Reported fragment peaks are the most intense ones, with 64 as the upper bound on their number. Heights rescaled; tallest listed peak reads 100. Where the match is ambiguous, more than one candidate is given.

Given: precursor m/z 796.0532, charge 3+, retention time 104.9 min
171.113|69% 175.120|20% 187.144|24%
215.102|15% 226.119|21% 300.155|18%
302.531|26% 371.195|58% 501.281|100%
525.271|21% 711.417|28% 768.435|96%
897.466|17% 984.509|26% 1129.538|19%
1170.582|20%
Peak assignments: 525.271 = y4; 1129.538 = y9; 171.113 = b2 +GL; 300.155 = b3 +E; 371.195 = b4 +A
Proposed peptide: GLEAIATAPTNSMFEAAWNTYK (0.60)
Neutral mass: 2385.138 Da

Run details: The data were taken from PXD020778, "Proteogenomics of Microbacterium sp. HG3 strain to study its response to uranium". Taxon: Microbacterium sp. Protease used: trypsin. MS used: Q Exactive HF.